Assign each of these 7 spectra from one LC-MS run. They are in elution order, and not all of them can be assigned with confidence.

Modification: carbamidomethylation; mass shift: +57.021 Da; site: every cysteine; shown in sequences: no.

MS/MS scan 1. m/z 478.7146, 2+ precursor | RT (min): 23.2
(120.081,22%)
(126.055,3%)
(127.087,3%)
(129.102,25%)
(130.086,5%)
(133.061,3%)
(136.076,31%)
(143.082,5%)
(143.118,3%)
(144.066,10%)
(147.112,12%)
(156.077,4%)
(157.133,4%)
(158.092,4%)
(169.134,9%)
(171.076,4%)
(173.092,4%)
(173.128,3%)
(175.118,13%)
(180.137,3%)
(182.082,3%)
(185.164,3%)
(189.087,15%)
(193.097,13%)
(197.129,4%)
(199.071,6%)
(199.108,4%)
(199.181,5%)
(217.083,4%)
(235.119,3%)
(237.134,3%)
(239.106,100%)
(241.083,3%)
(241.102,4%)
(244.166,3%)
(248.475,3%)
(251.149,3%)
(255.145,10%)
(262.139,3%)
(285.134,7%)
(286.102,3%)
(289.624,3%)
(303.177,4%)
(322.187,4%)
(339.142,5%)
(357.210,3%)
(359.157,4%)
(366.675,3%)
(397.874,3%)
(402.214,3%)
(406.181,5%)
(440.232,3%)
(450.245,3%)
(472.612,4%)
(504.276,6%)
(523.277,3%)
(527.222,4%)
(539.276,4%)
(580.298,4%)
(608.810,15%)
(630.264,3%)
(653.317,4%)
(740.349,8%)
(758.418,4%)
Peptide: DTSNHFHV
Probability: 0.85
Lower-ranked matches: something else - 0.15
Fragment assignments: 120.081 imm F | 189.087 a2 | 199.071 b2-H2O | 217.083 b2 | 237.134 y2-H2O | 255.145 y2 | 286.102 b3-H2O | 402.214 y3 | 539.276 y4 | 653.317 y5 | 740.349 y6

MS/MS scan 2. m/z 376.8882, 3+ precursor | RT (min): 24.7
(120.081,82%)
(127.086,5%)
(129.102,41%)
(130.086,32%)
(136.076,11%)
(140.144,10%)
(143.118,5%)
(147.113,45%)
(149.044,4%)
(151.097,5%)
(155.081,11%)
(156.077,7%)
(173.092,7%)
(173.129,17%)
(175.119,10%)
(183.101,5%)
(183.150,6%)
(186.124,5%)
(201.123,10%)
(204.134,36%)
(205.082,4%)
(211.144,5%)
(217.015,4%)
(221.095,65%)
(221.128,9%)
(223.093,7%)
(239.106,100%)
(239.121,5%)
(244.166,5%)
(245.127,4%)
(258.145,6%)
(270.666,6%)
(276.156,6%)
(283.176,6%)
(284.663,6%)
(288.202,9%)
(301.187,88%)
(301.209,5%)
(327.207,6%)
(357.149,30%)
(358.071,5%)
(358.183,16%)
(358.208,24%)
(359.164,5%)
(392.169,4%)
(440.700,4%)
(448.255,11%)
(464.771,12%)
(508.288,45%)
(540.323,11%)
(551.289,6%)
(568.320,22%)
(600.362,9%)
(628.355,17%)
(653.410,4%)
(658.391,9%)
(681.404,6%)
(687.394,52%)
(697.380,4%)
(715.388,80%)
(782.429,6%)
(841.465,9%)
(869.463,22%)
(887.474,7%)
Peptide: LSNRPIFPGK
Probability: 0.99
Fragment assignments: 120.081 imm F | 129.102 y1-H2O | 130.086 y1-NH3 | 147.113 y1 | 151.097 y3²⁺ | 173.129 a2 | 186.124 y2-H2O | 201.123 b2 | 204.134 y2 | 283.176 y3-H2O | 284.663 b5²⁺ | 301.187 y3 | 358.183 int(SNR) | 448.255 y4 | 464.771 y8²⁺ | 508.288 y9²⁺ | 540.323 a5 | 551.289 b5-NH3 | 568.320 b5 | 653.410 a6 | 658.391 y6 | 681.404 b6

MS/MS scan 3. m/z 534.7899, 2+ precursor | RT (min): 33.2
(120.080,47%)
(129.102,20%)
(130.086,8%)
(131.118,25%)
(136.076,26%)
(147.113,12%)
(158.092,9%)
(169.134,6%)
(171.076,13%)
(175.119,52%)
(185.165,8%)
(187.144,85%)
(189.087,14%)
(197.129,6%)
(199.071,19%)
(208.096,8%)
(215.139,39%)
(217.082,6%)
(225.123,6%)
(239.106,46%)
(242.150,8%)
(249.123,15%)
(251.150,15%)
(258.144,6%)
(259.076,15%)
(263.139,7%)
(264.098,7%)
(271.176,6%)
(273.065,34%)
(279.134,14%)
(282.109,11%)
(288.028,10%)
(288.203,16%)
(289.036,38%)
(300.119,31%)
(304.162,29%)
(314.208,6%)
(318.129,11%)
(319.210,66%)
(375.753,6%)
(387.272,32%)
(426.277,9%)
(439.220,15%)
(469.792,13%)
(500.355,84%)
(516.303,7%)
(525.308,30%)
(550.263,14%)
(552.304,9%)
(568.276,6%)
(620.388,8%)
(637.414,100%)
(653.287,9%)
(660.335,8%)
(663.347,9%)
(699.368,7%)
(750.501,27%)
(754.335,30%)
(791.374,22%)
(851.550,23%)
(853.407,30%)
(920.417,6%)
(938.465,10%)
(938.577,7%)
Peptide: LQQFIYEK
Probability: 0.85
Lower-ranked matches: something else - 0.15
Fragment assignments: 120.080 imm F | 129.102 y1-H2O | 130.086 y1-NH3 | 136.076 imm Y | 147.113 y1 | 225.123 b2-NH3 | 242.150 b2 | 258.144 y2-H2O | 439.220 y3 | 552.304 y4 | 699.368 y5 | 938.465 y7-NH3

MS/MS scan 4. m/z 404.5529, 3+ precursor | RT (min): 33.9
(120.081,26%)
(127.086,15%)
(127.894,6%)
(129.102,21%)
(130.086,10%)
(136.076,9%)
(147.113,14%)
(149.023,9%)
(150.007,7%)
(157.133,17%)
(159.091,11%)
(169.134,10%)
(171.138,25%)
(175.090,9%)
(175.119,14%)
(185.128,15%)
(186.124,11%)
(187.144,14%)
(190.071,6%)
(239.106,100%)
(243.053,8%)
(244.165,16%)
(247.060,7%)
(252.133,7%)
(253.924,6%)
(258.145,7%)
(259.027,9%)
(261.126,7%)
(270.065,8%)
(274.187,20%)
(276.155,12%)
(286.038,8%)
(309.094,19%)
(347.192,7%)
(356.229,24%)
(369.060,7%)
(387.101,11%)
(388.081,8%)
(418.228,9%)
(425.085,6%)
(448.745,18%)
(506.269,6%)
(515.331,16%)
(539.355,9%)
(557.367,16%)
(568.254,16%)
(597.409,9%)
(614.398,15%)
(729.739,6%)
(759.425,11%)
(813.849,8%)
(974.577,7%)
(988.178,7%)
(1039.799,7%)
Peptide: IAMHDIIAAEK
Probability: 0.99
Fragment assignments: 129.102 y1-H2O | 130.086 y1-NH3 | 147.113 y1 | 157.133 a2 | 185.128 b2 | 258.145 y2-H2O | 276.155 y2 | 347.192 y3 | 418.228 y4 | 448.745 y8²⁺ | 568.254 b5 | 759.425 y7

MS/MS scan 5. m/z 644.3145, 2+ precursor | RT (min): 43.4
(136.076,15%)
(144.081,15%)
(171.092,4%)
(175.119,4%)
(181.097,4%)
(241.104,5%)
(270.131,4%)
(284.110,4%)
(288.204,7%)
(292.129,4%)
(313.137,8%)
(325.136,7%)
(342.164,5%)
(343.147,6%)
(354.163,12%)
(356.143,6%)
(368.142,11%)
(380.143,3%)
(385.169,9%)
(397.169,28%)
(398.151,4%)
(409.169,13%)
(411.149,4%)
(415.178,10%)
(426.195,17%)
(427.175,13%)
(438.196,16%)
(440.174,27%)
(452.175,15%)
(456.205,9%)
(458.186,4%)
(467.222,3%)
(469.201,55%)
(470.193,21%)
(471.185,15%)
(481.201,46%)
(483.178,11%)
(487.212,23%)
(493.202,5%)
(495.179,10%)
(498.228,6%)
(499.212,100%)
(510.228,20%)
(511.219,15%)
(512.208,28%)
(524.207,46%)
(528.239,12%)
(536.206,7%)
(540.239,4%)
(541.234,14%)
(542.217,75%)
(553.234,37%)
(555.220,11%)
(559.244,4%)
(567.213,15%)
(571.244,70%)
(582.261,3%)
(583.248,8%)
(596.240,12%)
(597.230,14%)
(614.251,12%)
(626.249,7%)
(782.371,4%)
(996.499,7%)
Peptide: unassigned

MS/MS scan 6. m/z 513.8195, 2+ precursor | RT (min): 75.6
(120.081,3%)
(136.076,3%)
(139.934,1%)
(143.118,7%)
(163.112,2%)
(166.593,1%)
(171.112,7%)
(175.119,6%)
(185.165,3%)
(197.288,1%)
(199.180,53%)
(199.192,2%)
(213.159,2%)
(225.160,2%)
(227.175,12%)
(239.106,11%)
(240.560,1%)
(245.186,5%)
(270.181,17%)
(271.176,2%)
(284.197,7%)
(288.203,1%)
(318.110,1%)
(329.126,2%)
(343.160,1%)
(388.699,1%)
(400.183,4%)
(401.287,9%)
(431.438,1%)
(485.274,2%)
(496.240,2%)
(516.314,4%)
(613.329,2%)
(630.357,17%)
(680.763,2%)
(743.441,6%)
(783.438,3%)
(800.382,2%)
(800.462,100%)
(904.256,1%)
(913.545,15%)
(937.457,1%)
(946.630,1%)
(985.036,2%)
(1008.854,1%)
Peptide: IIGINDIIR
Probability: 0.99
Fragment assignments: 143.118 int(IG-CO) | 171.112 int(IG) | 175.119 y1 | 199.180 a2 | 227.175 b2 | 271.176 y2-NH3 | 284.197 b3 | 288.203 y2 | 343.160 int(IND) | 400.183 int(GIND) | 401.287 y3 | 516.314 y4 | 613.329 y5-NH3 | 630.357 y5 | 743.441 y6 | 783.438 y7-NH3 | 800.462 y7 | 913.545 y8

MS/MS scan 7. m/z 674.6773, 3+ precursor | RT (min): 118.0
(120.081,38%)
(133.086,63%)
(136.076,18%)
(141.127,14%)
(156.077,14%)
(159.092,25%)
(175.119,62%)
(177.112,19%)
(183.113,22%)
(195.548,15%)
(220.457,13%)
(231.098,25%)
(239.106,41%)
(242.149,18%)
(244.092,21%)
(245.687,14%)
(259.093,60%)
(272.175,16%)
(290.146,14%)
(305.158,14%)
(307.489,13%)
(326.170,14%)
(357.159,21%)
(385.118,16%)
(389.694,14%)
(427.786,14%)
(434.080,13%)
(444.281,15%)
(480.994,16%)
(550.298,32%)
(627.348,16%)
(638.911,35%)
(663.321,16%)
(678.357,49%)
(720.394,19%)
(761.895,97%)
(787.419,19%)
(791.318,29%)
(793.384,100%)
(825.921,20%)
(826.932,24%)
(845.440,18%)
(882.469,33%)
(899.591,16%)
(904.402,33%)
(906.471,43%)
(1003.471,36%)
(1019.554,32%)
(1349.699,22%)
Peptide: EEIQPGDIVIIDQFIDR with a sodium ion in place of a proton (+21.982 Da) (unlocalised)
Probability: 0.90
Fragment assignments: 120.081 imm F | 175.119 y1 | 231.098 a2 | 242.149 int(IQ) | 244.092 int(DQ) | 259.093 b2 | 290.146 y2 | 550.298 y4 | 678.357 y5 | 761.895 y13²⁺ | 791.318 b7 | 793.384 y6 | 825.921 y14²⁺ | 882.469 y15²⁺ | 904.402 b8 | 906.471 y7 | 1003.471 b9 | 1019.554 y8

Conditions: The specimen is from Homo sapiens. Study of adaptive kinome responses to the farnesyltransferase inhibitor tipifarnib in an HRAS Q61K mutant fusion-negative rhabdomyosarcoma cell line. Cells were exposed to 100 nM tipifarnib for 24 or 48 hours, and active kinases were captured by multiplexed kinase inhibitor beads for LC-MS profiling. Conditions of this sample: strain: SMS-CTR; material: rhabdomyosarcoma cell line; genotype: HRAS Q61K mutant; extract: multiplexed kinase inhibitor bead enrichment. Proteolytic enzyme: trypsin. For these measurements the instrument was Q Exactive HF and fragmentation was done by HCD.